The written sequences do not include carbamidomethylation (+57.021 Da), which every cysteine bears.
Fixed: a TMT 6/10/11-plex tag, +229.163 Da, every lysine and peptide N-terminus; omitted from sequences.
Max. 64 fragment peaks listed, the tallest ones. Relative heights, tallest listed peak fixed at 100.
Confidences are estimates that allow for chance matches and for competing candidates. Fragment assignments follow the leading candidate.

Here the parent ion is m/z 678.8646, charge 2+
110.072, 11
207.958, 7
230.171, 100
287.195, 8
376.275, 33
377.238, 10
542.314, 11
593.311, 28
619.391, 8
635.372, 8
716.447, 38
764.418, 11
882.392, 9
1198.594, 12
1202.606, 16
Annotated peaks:
| m/z | ion |
|---|---|
| 376.28 | y1 +K |
| 635.37 | y3 +CV |
| 764.42 | y4 +E |
| 377.24 | b1 +F |
| 593.31 | b3 +TD |
| 882.39 | b5 +EC |
| 230.17 | tag ion |
Sequence: FTDECVK, probability 99%
PTMs: only the fixed ones
Calculated mass: 1355.7161 Da
Precursor error: -1.1 ppm
Explained intensity: 64%
Cleavages seen: 5 of 6
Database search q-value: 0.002
Protein: Serine/threonine-protein kinase TBK1 (TBK1, Q9UHD2)
Peptide ends: one end was not made by the enzyme

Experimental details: Organism: Homo sapiens. Sample conditions: material: lysate mix of HEK293, K-562, HepG2 cells and placenta; method: kinobeads pull-down, TMT labelled. Protease used: trypsin.